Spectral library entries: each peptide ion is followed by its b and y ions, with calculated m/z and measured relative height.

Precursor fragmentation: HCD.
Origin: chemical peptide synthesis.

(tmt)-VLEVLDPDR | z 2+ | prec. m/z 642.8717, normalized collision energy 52
  175.119|100.0 "y1"
  290.146|6.0 "y2"
  329.239|33.0 "b1"
  387.199|49.0 "y3"
  442.323|15.0 "b2"
  571.365|23.0 "b3"
  670.434|3.0 "b4"

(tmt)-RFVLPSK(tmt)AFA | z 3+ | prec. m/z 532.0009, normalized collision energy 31
  193.639|13.2 "b1^2"
  237.123|39.5 "y2"
  316.708|34.2 "b3^2"
  373.250|92.2 "b4^2"
  386.271|7.9 "b1"
  421.776|15.8 "b5^2"
  425.255|65.8 "y6^2"
  465.292|15.8 "b6^2"
  481.797|10.5 "y7^2"
  533.340|18.4 "b2"
  643.921|39.5 "b7^2"
  665.418|29.0 "y4"
  679.440|71.1 "b8^2"
  745.492|31.6 "b4"
  752.450|34.2 "y5"
  849.503|100.0 "y6"
  962.587|13.2 "y7"

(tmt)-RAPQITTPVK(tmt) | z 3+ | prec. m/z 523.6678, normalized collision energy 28
  193.639|2.0 "b1^2"
  229.158|3.0 "b2^2"
  277.684|2.0 "b3^2"
  286.702|53.0 "y3^2"
  337.226|11.0 "y4^2"
  341.714|15.0 "b4^2"
  376.276|28.0 "y1"
  386.271|3.0 "b1"
  398.256|13.0 "b5^2"
  448.779|34.0 "b6^2"
  457.308|3.0 "b2"
  475.344|13.0 "y2"
  499.303|85.0 "b7^2"
  547.830|1.0 "b8^2"
  554.361|2.0 "b3"
  556.847|4.0 "y8^2"
  572.397|100.0 "y3"
  597.364|4.0 "b9^2"
  673.445|16.0 "y4"
  682.420|2.0 "b4"
  774.492|10.0 "y5"
  795.504|4.0 "b5"
  896.552|2.0 "b6"
  997.599|5.0 "b7"

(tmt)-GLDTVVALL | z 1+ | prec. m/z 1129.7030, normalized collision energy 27
  287.192|2.0 "b1"
  400.276|8.0 "b2"
  515.303|47.0 "b3"
  616.350|26.0 "b4"
  715.419|75.0 "b5"
  814.487|95.0 "b6"
  885.524|100.0 "b7"
  998.608|85.0 "b8"

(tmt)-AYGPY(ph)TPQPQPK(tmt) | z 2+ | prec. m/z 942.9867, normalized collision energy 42
  301.207|49.0 "b1"
  376.276|11.0 "y1"
  464.271|33.0 "b2"
  473.328|100.0 "y2"
  521.292|27.0 "b3"
  601.387|2.0 "y3"
  618.345|2.0 "b4"
  698.440|26.0 "y4"
  861.375|4.0 "b5"
  923.551|6.0 "y6"
  962.422|5.0 "b6"
  1187.534|3.0 "b8"

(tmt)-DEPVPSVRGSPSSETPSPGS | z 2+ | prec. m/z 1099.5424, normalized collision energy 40
  163.071|2.0 "y2"
  260.124|100.0 "y3"
  345.197|80.0 "b1"
  347.156|13.0 "y4"
  444.209|10.0 "y5"
  474.240|59.0 "b2"
  545.257|3.0 "y6"
  571.292|30.0 "b3"
  627.338|2.0 "b10^2"
  670.361|40.0 "b4"
  762.896|3.0 "b13^2"
  827.418|15.0 "b14^2"
  854.446|5.0 "b6"
  877.942|9.0 "b15^2"
  926.468|3.0 "b16^2"
  945.416|2.0 "y10"
  953.514|3.0 "b7"
  969.984|6.0 "b17^2"
  1109.615|2.0 "b8"
  1245.571|1.0 "y13"
  1253.669|5.0 "b10"
  1344.639|1.0 "y14"
  1431.671|1.0 "y15"
  1437.754|3.0 "b12"
  1528.724|8.0 "y16"
  1653.828|3.0 "b14"
  1724.845|8.0 "y18"
  1754.876|1.0 "b15"
  1853.888|3.0 "y19"

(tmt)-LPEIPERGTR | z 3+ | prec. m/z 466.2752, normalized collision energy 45
  175.119|29.0 "y1"
  245.148|8.0 "y4^2"
  276.167|3.0 "y2"
  333.188|17.0 "y3"
  343.254|100.0 "b1"
  358.196|17.0 "y6^2"
  414.738|19.0 "y7^2"
  440.307|9.0 "b2"
  479.259|2.0 "y8^2"
  489.289|3.0 "y4"
  527.786|18.0 "y9^2"
  569.350|48.0 "b3"
  618.332|1.0 "y5"
  715.385|9.0 "y6"
  828.469|2.0 "y7"
  957.511|1.0 "y8"
  1054.564|2.0 "y9"

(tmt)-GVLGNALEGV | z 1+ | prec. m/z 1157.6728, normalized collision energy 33
  287.192|21.0 "b1"
  386.260|70.0 "b2"
  499.344|64.0 "b3"
  556.366|33.0 "b4"
  670.409|85.0 "b5"
  741.446|100.0 "b6"
  772.420|3.0 "y8"
  854.530|71.0 "b7"
  983.572|69.0 "b8"
  1040.594|18.0 "b9"

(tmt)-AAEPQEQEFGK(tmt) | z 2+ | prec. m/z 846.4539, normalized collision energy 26
  301.207|10.0 "b1"
  372.244|16.0 "b2"
  376.276|6.0 "y1"
  433.297|11.0 "y2"
  501.287|100.0 "b3"
  580.366|14.0 "y3"
  596.314|15.0 "y8^2"
  726.398|4.0 "b5"
  855.441|12.0 "b6"
  966.509|4.0 "y6"
  983.500|5.0 "b7"
  1112.542|6.0 "b8"
  1191.621|72.0 "y8"
  1259.611|4.0 "b9"
  1320.663|6.0 "y9"
  1391.700|11.0 "y10"

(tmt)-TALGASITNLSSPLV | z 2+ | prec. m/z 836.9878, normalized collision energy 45
  231.170|25.0 "y2"
  328.223|22.0 "y3"
  331.218|26.0 "b1"
  402.255|47.0 "b2"
  415.255|3.0 "y4"
  515.339|44.0 "b3"
  572.361|60.0 "b4"
  643.398|71.0 "b5"
  729.414|3.0 "y7"
  730.430|100.0 "b6"
  843.514|15.0 "b7"
  944.561|13.0 "b8"
  1058.604|12.0 "b9"